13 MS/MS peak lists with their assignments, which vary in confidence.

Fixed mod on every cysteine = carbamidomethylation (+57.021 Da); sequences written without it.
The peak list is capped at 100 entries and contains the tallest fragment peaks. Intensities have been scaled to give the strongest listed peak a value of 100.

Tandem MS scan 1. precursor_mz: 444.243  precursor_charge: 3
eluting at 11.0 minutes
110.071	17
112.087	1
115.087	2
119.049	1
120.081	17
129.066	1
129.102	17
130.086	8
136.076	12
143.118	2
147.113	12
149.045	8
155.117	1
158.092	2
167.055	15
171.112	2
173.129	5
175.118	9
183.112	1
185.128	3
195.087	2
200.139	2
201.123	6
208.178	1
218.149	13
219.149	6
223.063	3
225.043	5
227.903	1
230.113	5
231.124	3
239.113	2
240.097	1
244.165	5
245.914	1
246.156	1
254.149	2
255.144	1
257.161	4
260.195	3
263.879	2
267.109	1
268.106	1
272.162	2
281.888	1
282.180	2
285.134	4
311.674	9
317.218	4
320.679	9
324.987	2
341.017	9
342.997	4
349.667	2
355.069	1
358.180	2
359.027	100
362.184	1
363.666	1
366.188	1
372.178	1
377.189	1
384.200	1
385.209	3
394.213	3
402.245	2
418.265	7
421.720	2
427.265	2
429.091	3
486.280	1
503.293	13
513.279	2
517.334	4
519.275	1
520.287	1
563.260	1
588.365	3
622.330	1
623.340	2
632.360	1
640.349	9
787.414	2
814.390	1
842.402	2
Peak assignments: 147.113: y1 +K; 218.149: y2 +A; 317.218: y3 +V; 418.265: y4 +T; 517.334: y5 +V; 588.365: y6 +A; 372.178: b6++; 814.390: b7 +A; 129.102: y1-H2O; 130.086: y1-NH3; 200.139: y2-H2O; 201.123: y2-NH3; 519.275: y10-H2O++; 363.666: b6-NH3++; 254.149: internal-AVT-H2O; 272.162: internal-AVT; 110.071: imm H; 120.081: imm F
Interpretation: FKH(+15.99)ENAAVTVAK
ID confidence: 60%

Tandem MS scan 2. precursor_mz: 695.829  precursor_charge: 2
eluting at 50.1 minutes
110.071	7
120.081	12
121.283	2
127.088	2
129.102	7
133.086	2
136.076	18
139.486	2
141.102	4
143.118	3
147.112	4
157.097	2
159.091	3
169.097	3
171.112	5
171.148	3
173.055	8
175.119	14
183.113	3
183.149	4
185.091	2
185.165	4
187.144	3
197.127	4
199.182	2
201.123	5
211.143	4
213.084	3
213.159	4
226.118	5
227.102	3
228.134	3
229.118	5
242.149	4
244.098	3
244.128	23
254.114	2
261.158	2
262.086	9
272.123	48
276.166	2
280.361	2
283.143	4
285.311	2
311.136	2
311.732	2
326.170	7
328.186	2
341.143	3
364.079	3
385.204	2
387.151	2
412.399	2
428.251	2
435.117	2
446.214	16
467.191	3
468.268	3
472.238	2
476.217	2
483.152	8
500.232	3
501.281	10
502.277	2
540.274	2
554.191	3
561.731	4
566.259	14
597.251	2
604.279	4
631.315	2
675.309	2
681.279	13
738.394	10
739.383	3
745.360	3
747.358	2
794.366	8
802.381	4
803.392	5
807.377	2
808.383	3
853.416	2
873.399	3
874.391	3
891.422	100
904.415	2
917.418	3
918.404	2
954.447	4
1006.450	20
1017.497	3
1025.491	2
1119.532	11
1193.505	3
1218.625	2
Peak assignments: 175.119: y1 +R; 467.191: y3 +M(+31.99)E; 566.259: y4 +V; 681.279: y5 +D; 794.366: y6 +L; 891.422: y7 +P; 446.214: y7++; 1006.450: y8 +D; 1119.532: y9 +L; 173.055: b2 +DG; 272.123: b3 +V; 385.204: b4 +L; 500.232: b5 +D; 874.391: y7-NH3; 254.114: b3-H2O; 807.377: b8-H2O; 244.128: a3; 472.238: a5; 129.102: internal-GV-CO; 157.097: internal-GV; 183.149: internal-PL-CO; 185.165: internal-VL-CO; 201.123: internal-LD-CO; 211.143: internal-PL; 213.159: internal-VL; 229.118: internal-LD; 326.170: internal-LDP; 328.186: internal-VLD
Interpretation: DGVLDPLDVM(+31.99)ER
ID confidence: 90%
Modifications: dioxidation on M10
Chemical formula: C57H95N15O23S
Cleavages seen: 9 of 11
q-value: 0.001

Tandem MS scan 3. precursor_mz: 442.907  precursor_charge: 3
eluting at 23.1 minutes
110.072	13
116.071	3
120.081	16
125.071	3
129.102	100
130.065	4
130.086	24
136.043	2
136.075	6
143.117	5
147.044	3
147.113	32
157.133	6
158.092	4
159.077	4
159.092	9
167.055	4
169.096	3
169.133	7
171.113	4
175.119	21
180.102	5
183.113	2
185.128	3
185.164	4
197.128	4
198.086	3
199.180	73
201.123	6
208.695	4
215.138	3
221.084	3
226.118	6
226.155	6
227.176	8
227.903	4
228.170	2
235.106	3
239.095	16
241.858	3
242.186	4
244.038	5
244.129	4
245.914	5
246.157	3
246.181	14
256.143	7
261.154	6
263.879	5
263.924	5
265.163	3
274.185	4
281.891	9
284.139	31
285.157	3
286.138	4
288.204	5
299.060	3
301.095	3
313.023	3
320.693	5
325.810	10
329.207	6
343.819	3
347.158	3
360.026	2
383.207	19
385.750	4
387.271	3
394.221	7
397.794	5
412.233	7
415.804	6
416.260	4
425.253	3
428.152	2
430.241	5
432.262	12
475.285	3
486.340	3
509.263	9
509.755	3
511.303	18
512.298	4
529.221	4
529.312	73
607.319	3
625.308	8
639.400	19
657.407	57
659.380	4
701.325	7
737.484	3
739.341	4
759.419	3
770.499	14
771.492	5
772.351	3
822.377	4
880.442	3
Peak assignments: 147.113: y1 +K; 261.154: y2 +N; 475.285: y4 +TI; 880.442: y7 +M(+31.99)IE; 509.263: y8++ +H; 607.319: y10++ +PV; 129.102: y1-H2O; 130.086: y1-NH3; 244.129: y2-NH3; 215.138: b4-H2O++; 110.072: imm H
Interpretation: IPVHM(+31.99)IETINK
ID confidence: 40%

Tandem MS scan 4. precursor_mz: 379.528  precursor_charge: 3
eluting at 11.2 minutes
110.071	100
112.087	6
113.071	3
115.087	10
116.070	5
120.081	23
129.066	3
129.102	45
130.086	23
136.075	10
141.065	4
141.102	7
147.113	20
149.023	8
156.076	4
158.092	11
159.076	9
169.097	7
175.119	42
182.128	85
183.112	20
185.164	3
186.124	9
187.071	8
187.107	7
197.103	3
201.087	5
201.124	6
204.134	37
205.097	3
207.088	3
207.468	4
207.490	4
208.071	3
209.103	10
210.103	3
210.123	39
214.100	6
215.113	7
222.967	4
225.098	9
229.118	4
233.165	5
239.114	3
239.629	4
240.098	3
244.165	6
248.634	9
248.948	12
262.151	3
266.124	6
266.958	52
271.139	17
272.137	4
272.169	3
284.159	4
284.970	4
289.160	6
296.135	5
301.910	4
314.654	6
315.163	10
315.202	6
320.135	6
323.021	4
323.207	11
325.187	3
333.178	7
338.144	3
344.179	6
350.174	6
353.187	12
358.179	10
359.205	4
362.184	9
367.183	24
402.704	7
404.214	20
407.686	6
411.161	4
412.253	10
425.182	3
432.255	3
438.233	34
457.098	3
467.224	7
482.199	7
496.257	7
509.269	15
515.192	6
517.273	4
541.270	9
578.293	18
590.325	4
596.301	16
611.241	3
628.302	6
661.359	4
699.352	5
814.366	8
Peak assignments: -
Interpretation: no reliable match

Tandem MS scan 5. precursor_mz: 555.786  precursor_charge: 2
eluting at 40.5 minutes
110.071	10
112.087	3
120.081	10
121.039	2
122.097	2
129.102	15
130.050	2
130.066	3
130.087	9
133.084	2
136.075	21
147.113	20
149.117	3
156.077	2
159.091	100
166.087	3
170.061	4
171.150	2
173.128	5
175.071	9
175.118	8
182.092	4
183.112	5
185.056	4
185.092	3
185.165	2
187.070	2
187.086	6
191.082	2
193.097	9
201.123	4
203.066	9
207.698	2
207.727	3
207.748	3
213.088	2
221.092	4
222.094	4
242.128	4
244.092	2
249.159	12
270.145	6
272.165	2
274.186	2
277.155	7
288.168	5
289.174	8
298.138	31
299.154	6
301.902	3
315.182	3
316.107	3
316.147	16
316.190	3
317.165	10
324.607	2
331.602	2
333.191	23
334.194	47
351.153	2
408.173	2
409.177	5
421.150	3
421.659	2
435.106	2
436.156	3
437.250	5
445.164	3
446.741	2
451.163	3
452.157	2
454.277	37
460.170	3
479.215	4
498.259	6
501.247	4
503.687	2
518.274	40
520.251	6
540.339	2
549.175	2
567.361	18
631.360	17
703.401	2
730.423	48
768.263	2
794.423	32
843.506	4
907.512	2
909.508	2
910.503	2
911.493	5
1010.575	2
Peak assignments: 175.118: y1 +R; 274.186: y2 +V; 518.274: y4 +PM(+15.99); 631.360: y5 +I; 794.423: y6 +Y; 907.512: y7 +I; 203.066: b2 +DS; 316.147: b3 +I; 479.215: b4 +Y; 454.277: y4-CH4SO; 501.247: y4-NH3; 567.361: y5-CH4SO; 730.423: y6-CH4SO; 843.506: y7-CH4SO; 185.056: b2-H2O; 298.138: b3-H2O; 175.071: a2; 112.087: imm R-NH3; 136.075: imm Y
Interpretation: DSIYIPM(+15.99)VR as its M+1 isotope
ID confidence: 98%
Modifications: oxidation on M7
Chemical formula: C49H80N12O15S
Cleavages seen: 6 of 8
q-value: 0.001

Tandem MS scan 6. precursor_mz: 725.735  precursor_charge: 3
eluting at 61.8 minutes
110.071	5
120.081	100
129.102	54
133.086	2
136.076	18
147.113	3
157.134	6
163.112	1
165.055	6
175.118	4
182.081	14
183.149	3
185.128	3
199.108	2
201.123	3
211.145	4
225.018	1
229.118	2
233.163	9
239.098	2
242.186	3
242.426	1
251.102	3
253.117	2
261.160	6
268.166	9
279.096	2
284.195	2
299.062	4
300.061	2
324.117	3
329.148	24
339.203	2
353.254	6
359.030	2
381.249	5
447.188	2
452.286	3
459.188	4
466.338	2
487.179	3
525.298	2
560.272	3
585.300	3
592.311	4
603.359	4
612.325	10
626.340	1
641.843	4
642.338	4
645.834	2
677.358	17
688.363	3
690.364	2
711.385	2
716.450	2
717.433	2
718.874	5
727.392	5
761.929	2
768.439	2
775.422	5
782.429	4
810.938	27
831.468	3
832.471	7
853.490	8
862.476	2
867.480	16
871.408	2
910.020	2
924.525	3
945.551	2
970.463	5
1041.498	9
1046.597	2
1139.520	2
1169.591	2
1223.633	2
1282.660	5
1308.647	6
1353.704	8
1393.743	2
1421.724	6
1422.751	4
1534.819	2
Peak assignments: 182.081: y1 +Y; 329.148: y2 +F; 185.128: b2 +AI; 525.298: b5 +KPD; 688.363: b6 +Y; 592.311: b11++; 641.843: b12++ +V; 1353.704: b13 +A; 677.358: b13++; 782.429: b15++ +PL; 810.938: b16++ +G; 867.480: b17++ +L; 157.134: a2; 183.149: internal-PL-CO; 201.123: internal-LS; 211.145: internal-PL; 233.163: internal-LF-CO; 242.186: internal-IK; 251.102: internal-DY-CO; 261.160: internal-LF; 268.166: internal-VAP; 279.096: internal-DY; 284.195: internal-LGL; 339.203: internal-APLG; 381.249: internal-VAPL; 447.188: internal-PDYA; 560.272: internal-PDYAL; 110.071: imm H; 120.081: imm F; 136.076: imm Y
Interpretation: AIKPDYALSSHVAPLGLLFY
ID confidence: 99%
Modifications: none
Chemical formula: C105H159N23O27
Cleavages seen: 11 of 19
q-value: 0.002

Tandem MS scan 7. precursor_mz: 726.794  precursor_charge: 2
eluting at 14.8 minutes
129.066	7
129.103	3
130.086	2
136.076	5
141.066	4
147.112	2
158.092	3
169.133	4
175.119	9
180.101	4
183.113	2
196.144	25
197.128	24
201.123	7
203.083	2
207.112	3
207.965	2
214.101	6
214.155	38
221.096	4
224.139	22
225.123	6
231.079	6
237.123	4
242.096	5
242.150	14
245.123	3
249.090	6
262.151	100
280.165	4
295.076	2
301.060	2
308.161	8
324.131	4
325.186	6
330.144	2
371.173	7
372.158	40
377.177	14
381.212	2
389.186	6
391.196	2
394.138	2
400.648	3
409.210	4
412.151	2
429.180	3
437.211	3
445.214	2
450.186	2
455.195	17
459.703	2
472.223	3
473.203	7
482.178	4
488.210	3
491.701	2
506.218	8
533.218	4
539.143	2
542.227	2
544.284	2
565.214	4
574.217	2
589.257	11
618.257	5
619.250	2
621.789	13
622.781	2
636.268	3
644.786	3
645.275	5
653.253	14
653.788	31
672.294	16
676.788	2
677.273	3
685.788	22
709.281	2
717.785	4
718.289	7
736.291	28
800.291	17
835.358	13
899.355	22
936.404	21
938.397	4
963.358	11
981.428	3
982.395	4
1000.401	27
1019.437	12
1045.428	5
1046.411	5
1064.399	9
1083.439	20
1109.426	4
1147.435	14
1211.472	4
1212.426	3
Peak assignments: 175.119: y1 +R; 262.151: y2 +S; 377.177: y3 +D; 506.218: y4 +E; 800.291: y6 +M(+31.99)M; 400.648: y6++; 963.358: y7 +Y; 482.178: y7++; 1064.399: y8 +T; 242.150: b2 +QL; 389.186: b3 +M(+15.99); 158.092: y1-NH3; 245.123: y2-NH3; 488.210: y4-H2O; 619.250: y5-H2O; 1147.435: y9-CH4SO; 224.139: b2-H2O; 225.123: b2-NH3; 325.186: b3-CH4SO; 371.173: b3-H2O; 372.158: b3-NH3; 472.223: b4-H2O; 473.203: b4-NH3; 636.268: b5-NH3; 214.155: a2; 717.785: precursor-H2O++; 221.096: internal-M(+15.99)T-CO; 231.079: internal-M(+15.99)T-H2O; 249.090: internal-M(+15.99)T; 295.076: internal-M(+31.99)M; 412.151: internal-M(+15.99)TY; 539.143: internal-M(+31.99)MED; 136.076: imm Y
Interpretation: QLM(+15.99)TYM(+31.99)MEDSR
ID confidence: 80%
Runners-up: QLM(+15.99)TYMM(+31.99)EDSR (10%)
Too few site-determining ions to place the modification firmly.

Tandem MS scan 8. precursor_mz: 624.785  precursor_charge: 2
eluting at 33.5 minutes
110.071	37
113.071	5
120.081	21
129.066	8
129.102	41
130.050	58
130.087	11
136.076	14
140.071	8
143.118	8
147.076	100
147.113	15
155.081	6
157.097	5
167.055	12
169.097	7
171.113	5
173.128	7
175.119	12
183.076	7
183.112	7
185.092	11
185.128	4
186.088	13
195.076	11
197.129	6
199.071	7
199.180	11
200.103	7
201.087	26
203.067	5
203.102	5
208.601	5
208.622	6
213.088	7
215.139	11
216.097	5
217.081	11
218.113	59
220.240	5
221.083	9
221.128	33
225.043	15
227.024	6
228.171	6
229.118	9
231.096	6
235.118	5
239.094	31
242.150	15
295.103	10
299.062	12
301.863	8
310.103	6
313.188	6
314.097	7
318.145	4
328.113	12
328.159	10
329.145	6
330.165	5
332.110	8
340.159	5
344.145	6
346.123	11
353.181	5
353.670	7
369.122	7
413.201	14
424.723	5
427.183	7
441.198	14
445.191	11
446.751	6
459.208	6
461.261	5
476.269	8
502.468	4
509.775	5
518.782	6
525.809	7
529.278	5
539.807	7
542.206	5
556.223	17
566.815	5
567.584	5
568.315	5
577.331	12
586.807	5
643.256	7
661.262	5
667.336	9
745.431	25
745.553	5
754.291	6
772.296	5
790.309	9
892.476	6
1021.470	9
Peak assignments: 147.076: y1 +Q; 218.113: y2 +A; 231.096: b2 +ET; 346.123: b3 +D; 459.208: b4 +L; 661.262: b6 +DS; 790.309: b7 +E; 129.066: y1-H2O; 130.050: y1-NH3; 200.103: y2-H2O; 201.087: y2-NH3; 328.159: y3-H2O; 329.145: y3-NH3; 213.088: b2-H2O; 328.113: b3-H2O; 441.198: b4-H2O; 556.223: b5-H2O; 643.256: b6-H2O; 772.296: b7-H2O; 203.102: a2; 313.188: internal-LQA; 314.097: internal-DSE-H2O; 330.165: internal-TDL; 332.110: internal-DSE; 344.145: internal-DLD; 445.191: internal-TDLD
Interpretation: ETDLDSELQAQ
ID confidence: 99%
Modifications: none
Chemical formula: C50H81N13O24
Cleavages seen: 7 of 10
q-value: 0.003

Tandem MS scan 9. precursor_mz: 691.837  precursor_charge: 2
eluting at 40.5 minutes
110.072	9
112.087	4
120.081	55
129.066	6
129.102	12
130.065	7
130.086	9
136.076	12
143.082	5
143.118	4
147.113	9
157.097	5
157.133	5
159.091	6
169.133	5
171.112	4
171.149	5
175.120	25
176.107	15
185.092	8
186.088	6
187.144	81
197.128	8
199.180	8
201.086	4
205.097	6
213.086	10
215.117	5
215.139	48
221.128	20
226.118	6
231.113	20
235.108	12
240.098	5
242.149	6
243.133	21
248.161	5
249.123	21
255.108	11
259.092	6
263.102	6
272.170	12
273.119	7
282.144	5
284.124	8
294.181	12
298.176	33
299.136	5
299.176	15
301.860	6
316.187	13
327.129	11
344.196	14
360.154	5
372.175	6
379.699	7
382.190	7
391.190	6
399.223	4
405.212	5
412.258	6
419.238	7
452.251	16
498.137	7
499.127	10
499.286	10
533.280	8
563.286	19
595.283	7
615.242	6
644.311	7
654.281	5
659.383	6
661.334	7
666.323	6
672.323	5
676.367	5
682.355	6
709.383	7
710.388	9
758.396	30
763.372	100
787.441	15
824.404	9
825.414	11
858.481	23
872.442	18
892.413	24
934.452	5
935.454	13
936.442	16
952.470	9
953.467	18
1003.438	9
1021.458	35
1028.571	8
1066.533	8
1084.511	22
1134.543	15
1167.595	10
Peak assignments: 175.120: y1 +R; 391.190: y3 +SE; 595.283: y5 +GF; 666.323: y6 +A; 763.372: y7 +P; 382.190: y7++; 892.413: y8 +E; 1021.458: y9 +E; 1134.543: y10 +I; 249.123: b2 +FT; 1003.438: y9-H2O; 231.113: b2-H2O; 344.196: b3-H2O; 221.128: a2; 226.118: internal-PAG; 372.175: internal-IEE; 112.087: imm R-NH3; 120.081: imm F
Interpretation: FTIEEPAGFSER
ID confidence: 99%
Modifications: none
Chemical formula: C62H91N15O21
Cleavages seen: 8 of 11
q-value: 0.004

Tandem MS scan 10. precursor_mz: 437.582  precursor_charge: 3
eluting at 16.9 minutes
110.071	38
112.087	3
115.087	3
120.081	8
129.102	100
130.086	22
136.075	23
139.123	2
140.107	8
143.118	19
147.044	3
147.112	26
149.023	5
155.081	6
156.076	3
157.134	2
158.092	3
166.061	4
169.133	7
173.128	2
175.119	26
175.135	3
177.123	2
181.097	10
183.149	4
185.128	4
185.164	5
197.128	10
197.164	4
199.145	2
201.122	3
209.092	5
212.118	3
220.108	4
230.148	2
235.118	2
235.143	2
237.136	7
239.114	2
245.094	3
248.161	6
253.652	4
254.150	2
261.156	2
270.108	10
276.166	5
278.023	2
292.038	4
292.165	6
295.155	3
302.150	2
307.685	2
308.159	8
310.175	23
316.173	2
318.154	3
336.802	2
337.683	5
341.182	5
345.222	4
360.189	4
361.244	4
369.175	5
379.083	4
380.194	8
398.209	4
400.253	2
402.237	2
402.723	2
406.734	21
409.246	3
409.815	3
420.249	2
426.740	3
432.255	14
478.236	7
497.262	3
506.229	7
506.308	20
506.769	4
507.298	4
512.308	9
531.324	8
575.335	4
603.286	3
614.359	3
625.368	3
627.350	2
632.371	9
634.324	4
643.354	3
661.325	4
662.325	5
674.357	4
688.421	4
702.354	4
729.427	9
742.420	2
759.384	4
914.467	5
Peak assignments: 147.112: y1 +K; 310.175: y2 +Y; 409.246: y3 +V; 253.652: y4++ +P; 643.354: y5 +H; 742.420: y6 +V; 914.467: y8 +GD; 402.723: b8++; 129.102: y1-H2O; 130.086: y1-NH3; 292.165: y2-H2O; 497.262: y9-H2O++; 143.118: a2; 270.108: internal-PGD; 360.189: internal-PVY; 369.175: internal-PGDV; 603.286: internal-PGDVHP; 110.071: imm H; 136.075: imm Y
Interpretation: GLKPGDVHPVYK as its M+1 isotope
ID confidence: 99%
Modifications: none
Chemical formula: C61H96N16O16
Cleavages seen: 7 of 11
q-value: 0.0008

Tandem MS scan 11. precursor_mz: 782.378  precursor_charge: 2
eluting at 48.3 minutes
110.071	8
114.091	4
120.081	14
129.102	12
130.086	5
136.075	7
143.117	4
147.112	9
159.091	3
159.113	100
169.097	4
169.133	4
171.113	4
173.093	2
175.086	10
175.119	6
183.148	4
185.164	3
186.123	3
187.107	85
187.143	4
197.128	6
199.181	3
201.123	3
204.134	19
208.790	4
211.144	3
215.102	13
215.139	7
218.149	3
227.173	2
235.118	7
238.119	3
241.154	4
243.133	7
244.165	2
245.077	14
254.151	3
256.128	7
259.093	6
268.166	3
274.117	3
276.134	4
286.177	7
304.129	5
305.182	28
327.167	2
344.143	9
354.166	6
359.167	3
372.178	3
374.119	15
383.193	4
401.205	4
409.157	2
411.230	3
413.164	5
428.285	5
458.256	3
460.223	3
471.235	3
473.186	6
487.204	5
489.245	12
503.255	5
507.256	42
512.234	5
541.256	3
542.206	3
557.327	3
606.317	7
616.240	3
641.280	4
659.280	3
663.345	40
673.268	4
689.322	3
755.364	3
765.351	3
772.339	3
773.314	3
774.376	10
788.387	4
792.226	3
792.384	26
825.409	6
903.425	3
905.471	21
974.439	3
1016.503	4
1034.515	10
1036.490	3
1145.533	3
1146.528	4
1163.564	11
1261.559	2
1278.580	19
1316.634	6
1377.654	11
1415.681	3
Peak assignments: 147.112: y1 +K; 204.134: y2 +G; 305.182: y3 +T; 507.256: y4 +W(+15.99); 606.317: y5 +V; 663.345: y6 +G; 792.384: y7 +E; 905.471: y8 +L; 1034.515: y9 +E; 1163.564: y10 +E; 1278.580: y11 +D; 1377.654: y12 +V; 689.322: y12++; 187.107: b2 +SV; 286.177: b3 +V; 401.205: b4 +D; 659.280: b6 +EE; 129.102: y1-H2O; 130.086: y1-NH3; 186.123: y2-H2O; 489.245: y4-H2O; 774.376: y7-H2O; 1016.503: y9-H2O; 1145.533: y10-H2O; 1146.528: y10-NH3; 1261.559: y11-NH3; 169.097: b2-H2O; 268.166: b3-H2O; 383.193: b4-H2O; 512.234: b5-H2O; 641.280: b6-H2O; 159.113: a2; 215.102: internal-VD; 215.139: internal-EL-CO; 243.133: internal-EL; 245.077: internal-DE; 259.093: internal-EE; 276.134: internal-W(+15.99)T-CO; 304.129: internal-W(+15.99)T; 344.143: internal-VDE; 354.166: internal-EEL-H2O; 372.178: internal-EEL; 374.119: internal-DEE; 473.186: internal-VDEE; 487.204: internal-DEEL; 159.091: imm W
Interpretation: SVVDEELEGVW(+15.99)TGK
ID confidence: 90%
Modifications: oxidation on W11
Chemical formula: C68H106N16O26
Cleavages seen: 12 of 13
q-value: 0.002

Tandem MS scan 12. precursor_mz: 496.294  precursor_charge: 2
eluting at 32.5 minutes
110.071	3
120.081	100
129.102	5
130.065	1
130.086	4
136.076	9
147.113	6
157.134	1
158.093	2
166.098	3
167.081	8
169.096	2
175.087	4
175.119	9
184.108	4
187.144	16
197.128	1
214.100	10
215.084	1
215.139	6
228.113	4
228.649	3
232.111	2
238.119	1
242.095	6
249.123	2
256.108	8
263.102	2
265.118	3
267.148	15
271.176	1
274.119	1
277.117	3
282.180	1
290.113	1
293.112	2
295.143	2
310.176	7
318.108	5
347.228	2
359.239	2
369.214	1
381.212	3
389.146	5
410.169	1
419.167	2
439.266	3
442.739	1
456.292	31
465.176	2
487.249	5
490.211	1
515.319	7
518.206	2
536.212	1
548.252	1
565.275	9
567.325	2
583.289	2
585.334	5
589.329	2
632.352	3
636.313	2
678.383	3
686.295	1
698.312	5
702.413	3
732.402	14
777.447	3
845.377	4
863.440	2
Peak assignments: 147.113: y1 +K; 347.228: y3 +SL; 515.319: y5 +PA; 678.383: y6 +Y; 777.447: y7 +V; 215.139: b2 +TL; 129.102: y1-H2O; 130.086: y1-NH3; 197.128: b2-H2O; 187.144: a2; 136.076: imm Y
Interpretation: TLVYPASLK
ID confidence: 90%
Modifications: none
Chemical formula: C47H78N10O13
Cleavages seen: 5 of 8
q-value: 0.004

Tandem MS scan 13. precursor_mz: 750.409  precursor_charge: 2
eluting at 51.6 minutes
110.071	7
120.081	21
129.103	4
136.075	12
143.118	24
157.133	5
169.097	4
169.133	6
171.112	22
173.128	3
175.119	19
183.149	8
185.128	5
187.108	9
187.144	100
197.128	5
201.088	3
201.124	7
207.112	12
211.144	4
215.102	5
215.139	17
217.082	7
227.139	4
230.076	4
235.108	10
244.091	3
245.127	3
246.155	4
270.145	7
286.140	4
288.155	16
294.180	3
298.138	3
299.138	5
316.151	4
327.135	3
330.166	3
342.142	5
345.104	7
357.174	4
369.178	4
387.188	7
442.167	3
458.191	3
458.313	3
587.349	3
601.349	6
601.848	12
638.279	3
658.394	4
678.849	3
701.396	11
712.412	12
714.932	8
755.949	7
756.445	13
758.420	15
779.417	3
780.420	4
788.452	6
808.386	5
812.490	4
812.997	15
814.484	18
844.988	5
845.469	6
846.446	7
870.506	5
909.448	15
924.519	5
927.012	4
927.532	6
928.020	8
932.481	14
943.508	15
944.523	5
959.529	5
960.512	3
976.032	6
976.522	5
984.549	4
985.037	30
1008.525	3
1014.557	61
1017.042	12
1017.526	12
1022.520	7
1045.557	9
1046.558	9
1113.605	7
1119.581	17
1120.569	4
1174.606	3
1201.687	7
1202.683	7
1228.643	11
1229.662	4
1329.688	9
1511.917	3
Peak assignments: 175.119: y1 +R; 246.155: y2 +A; 458.313: y4 +LV; 587.349: y5 +E; 701.396: y6 +N; 814.484: y7 +L; 943.508: y8 +E; 1014.557: y9 +A; 1113.605: y10 +V; 1228.643: y11 +N(+0.98); 1329.688: y12 +T; 171.112: b2 +AV; 387.188: b4 +TN(+0.98); 369.178: b4-H2O; 143.118: a2; 286.140: internal-N(+0.98)VA; 298.138: internal-VTN(+0.98)-H2O; 316.151: internal-VTN(+0.98); 357.174: internal-ELN
Interpretation: AVTN(+0.98)VAELNELVAR
ID confidence: 99%
Modifications: deamidation on N4
Chemical formula: C64H110N18O23
Cleavages seen: 11 of 13
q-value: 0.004

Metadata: Protein digestion was performed with trypsin. Which instrument and fragmentation? Q Exactive and HCD.